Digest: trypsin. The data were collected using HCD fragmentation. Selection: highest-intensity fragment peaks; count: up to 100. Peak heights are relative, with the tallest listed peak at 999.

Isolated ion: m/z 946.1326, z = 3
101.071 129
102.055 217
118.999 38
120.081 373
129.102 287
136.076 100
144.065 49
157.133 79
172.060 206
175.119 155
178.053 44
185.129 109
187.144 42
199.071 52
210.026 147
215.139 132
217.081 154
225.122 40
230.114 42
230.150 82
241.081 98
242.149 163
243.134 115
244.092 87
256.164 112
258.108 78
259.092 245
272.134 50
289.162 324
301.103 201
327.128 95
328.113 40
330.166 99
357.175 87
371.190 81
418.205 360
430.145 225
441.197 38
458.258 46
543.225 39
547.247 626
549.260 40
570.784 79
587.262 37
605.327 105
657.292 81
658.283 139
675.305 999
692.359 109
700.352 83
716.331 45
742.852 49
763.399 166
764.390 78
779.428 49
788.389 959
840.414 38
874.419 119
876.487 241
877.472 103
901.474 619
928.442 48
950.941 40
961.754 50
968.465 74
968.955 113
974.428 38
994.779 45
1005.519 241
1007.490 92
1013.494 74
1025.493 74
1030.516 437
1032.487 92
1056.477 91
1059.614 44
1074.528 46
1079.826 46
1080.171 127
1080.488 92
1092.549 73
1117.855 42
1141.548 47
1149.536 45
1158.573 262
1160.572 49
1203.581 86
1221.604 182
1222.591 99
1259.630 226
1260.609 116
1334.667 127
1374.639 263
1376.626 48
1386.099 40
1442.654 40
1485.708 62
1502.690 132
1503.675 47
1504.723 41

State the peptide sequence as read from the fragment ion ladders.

The 3+ precursor at m/z 946.1326 corresponds to a neutral mass of 2835.376 Da.

We read the y series from the C-terminus, starting from water plus a proton (19.018):
y1 175.119: +156.101 = R
y2 289.162: +114.043 = N
y3 418.205: +129.043 = E
y4 547.247: +129.042 = E
y5 675.305: +128.058 = Q
y6 788.389: +113.084 = L/I
y7 901.474: +113.085 = L/I
y8 1030.516: +129.042 = E
y9 1158.573: +128.057 = Q
y10 1259.630: +101.057 = T
y11 1374.639: +115.009 = D
y12 1502.690: +128.051 = Q
Between the last y ion and the whole peptide (MH+): 1333.69 = a stretch of undetermined residues

The b ladder begins at 1.007 (a proton) and is read from the N-terminus:
b2 215.139: +214.132 = a gap, perhaps L/I + T
b4 458.258: +243.119 = a gap, perhaps D + K, or G + W, or R + S
b5 605.327: +147.069 = F
b6 692.359: +87.032 = S
b7 763.399: +71.040 = A
b8 876.487: +113.088 = L/I
b9 1005.519: +129.032 = E
b10 1092.549: +87.030 = S
b11 1221.604: +129.055 = tentatively E

Joining the ladders at b 1221.604 and y 1502.690: 113.10 = L/I

Reading, N- to C-terminus: {214.132}{243.119}FSALES{129.055}LQDTQELLQEENR (unresolved stretches are given as masses). L = Leu or Ile.

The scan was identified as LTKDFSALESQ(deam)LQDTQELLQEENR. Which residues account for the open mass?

214.132: LT, 214.132 by calculation
243.119: KD, 243.122 by calculation
129.055: Q(deam), 129.043 by calculation
Its calculated mass is 2835.377 Da, and the precursor gives 2835.376.

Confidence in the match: 0.99
Fragment matches: 101.071 [Imm-Q], 102.055 [Imm-E], 120.081 [Imm-F], 157.133 [internal-AL-CO], 175.119 [y1], 185.129 [internal-AL], 187.144 [a2], 199.071 [internal-ES-H2O], 215.139 [b2], 217.081 [internal-ES], 225.122 [internal-LE-H2O], 230.114 [internal-TQ], 230.150 [internal-TK], 241.081 [internal-EE-H2O], 242.149 [internal-LQ], 243.134 [internal-LE], 244.092 [internal-QD], 258.108 [internal-QE], 259.092 [internal-EE], 272.134 [y2-NH3], 289.162 [y2], 330.166 [internal-LES], 357.175 [internal-LQD], 371.190 [internal-Q(deam)LQ], 418.205 [y3], 458.258 [b4], 547.247 [y4], 570.784 [y9-H2O^2], 605.327 [b5], 657.292 [y5-H2O], 658.283 [y5-NH3], 675.305 [y5], 692.359 [b6], 742.852 [y12-H2O^2], 763.399 [b7], 788.389 [y6], 876.487 [b8], 901.474 [y7], 968.465 [b17^2], 1005.519 [b9], 1013.494 [y8-NH3], 1030.516 [y8], 1092.549 [b10], 1141.548 [y9-NH3], 1158.573 [y9], 1203.581 [b11-H2O], 1221.604 [b11], 1259.630 [y10], 1334.667 [b12], 1374.639 [y11], 1502.690 [y12]